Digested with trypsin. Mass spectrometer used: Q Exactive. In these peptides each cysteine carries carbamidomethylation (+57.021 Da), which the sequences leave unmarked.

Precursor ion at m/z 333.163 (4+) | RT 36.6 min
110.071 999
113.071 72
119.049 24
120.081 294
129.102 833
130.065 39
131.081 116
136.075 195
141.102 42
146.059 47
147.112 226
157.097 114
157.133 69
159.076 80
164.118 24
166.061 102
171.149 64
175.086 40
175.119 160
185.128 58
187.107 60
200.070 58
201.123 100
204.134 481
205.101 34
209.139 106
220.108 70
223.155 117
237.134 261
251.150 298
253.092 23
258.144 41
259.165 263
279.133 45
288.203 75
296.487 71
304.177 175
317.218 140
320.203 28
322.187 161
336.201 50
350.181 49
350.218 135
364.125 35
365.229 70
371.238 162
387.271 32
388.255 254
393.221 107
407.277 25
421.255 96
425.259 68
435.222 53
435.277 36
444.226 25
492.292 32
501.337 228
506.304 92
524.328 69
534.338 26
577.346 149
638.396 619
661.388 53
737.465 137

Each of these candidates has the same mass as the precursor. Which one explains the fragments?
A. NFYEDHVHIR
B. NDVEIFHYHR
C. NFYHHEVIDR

Choice A, NFYEDHVHIR. Per candidate, the matched b and y ions number 5 for A, 1 for B and 1 for C.

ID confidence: almost certain, 99%
Peak assignments:
imm H	110.071
imm F	120.081
imm Y	136.075
y1	175.119
y2	288.203
internal VHI	350.218
y3	425.259
y7-H2O++	444.226
y4	524.328
y5	661.388
Probably co-isolated: TGVVHLAIGK [z=3] - y1 147.112, b2 159.076, y2 204.134, b3 258.144, y3 317.218, y4 388.255, y5 501.337, y6 638.396, y7 737.465